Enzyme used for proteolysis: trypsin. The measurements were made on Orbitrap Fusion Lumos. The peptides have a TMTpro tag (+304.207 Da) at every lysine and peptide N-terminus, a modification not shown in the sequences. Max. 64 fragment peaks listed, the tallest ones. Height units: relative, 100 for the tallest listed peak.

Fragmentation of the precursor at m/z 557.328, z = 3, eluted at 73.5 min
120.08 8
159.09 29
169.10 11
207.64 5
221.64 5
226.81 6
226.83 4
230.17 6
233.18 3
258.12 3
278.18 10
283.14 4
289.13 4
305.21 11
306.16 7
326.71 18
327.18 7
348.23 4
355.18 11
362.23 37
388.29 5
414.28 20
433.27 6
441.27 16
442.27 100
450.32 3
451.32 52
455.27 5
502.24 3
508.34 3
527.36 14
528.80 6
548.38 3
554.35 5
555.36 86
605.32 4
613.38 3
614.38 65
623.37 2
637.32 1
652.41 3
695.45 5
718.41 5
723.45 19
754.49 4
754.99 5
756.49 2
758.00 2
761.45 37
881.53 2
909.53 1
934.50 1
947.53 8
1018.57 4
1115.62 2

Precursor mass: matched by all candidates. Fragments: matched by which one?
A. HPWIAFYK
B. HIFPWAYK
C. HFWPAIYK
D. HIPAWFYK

Option D. The number of matched b and y ions is 8 for A, 8 for B, 5 for C and 17 for D.

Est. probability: 99%
What each peak is:
120.08,imm F
159.09,imm W
169.10,int(PA)
221.64,b1^2
258.12,int(AW)
278.18,b2^2
305.21,tag ion
326.71,b3^2
355.18,int(PAW)
362.23,b4^2
414.28,a1
442.27,b1
451.32,y1
455.27,b5^2
502.24,int(PAWF)
527.36,a2
528.80,b6^2
555.36,b2
614.38,y2
652.41,b3
695.45,a4
723.45,b4
761.45,y3
881.53,a5
909.53,b5
947.53,y4
1018.57,y5
1115.62,y6